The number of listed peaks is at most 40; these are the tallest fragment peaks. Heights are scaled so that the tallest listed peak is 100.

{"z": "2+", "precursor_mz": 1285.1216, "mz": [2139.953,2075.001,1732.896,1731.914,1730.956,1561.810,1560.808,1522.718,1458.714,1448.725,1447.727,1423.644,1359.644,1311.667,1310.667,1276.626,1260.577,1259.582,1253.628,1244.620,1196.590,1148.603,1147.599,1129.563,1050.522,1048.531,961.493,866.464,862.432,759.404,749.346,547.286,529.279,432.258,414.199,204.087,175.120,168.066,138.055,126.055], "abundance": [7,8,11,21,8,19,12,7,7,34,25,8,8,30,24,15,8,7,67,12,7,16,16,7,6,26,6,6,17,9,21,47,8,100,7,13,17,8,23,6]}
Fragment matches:
  175.120 y1
  414.199 b4
  432.258 y4
  529.279 y5-H2O
  547.286 y5
  749.346 y7
  862.432 y8
  961.493 y9
  1048.531 y10
  1147.599 y11
  1148.603 y11 isotope
  1259.582 b11
  1260.577 b11 isotope
  1310.667 y12
  1311.667 y12 isotope
  1447.727 y13
  1448.725 y13 isotope
  1560.808 y14
  1561.810 y14 isotope
Match: SPQTYM(ox)DGLLHYVSVISDN(deam)SGLR, probability 0.99
Modified residues: oxidation on M6 and deamidation on N19 | Molecular formula: C111H173N29O39S | Theoretical neutral mass: 2568.2166 Da | Precursor mass error: +4.7 ppm | Matched intensity: 63% | Species: Homo sapiens | Precursor neutral mass: 2568.229 Da | Stretches of unproven order: S1-T4, Y5-L9, S17-D18, S20-L22

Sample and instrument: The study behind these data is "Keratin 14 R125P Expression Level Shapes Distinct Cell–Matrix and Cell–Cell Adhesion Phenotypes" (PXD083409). Origin (species): Homo sapiens. Protease: trypsin. Instrument for these spectra: Q Exactive HF.